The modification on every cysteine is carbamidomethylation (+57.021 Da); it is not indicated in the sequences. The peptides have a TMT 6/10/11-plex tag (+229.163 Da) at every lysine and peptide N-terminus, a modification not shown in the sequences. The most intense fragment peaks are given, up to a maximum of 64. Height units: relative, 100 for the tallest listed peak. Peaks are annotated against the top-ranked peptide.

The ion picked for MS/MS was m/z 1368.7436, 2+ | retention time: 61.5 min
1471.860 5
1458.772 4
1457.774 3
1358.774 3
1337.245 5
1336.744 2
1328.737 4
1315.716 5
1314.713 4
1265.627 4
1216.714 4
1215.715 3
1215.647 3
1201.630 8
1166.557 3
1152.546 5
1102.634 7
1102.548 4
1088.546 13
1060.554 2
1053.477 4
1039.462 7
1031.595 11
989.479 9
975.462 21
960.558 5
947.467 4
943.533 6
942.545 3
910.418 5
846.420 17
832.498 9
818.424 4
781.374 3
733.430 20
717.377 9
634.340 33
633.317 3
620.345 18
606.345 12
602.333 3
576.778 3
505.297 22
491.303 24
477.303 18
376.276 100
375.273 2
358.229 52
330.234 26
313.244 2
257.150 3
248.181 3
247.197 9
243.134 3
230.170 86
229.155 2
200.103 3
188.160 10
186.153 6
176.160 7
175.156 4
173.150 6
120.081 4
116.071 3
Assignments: {"y1+": 376.276, "y2+": 491.303, "y3+": 620.345, "y4+": 733.430, "y5+": 832.498, "y6+": 960.558, "y7+": 1031.595, "y8+": 1102.634, "y9+": 1215.715, "y10+": 1358.774, "y11+": 1471.860, "b1+": 358.229, "b2+": 505.297, "b3+": 634.340, "b4+": 781.374, "b5+": 910.418, "b6+": 1039.462, "b7+": 1152.546, "b8+": 1265.627, "y3-H2O+": 602.333, "y6-H2O+": 942.545, "y6-NH3+": 943.533, "b4-CH4SO+": 717.377, "b5-CH4SO+": 846.420, "b6-CH4SO+": 975.462, "b7-CH4SO+": 1088.546, "b8-CH4SO+": 1201.630, "b9-CH4SO+": 1314.713, "b10-CH4SO+": 1457.774, "a1+": 330.234, "a2+": 477.303, "a3+": 606.345, "precursor-CH4SO++": 1336.744, "internal AQ": 200.103, "internal LE[+14.0157]-CO": 229.155, "internal EL": 243.134, "internal LE[+14.0157]": 257.150, "immonium F": 120.081, "tag ion": 230.170, "y9+ iso1": 1216.714, "b9-CH4SO+ iso1": 1315.716, "precursor-CH4SO++ iso1": 1337.245, "b10-CH4SO+ iso1": 1458.772}
Peptide: QFEM[+15.9949]EELILE[+14.0157]LAAQVLEDK [90%]
Chemical formula: C117[13C]8H204N24[15N]2O39S
Theoretical neutral mass: 2735.4709 Da
Precursor mass error: +0.6 ppm
Explained intensity: 86%

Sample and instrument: The specimen is from Mus musculus. Experimental condition: strain: C57BL/6 background; material: tibialis anterior muscle; health: mixed: healthy and Duchenne muscular dystrophy models; multiplexed genotypes: wild type, mdx, mdx52 (3 mice each); fraction: IEF fraction 15. The sample was digested using trypsin. Peptides were fragmented with HCD and the spectra were recorded on Q Exactive.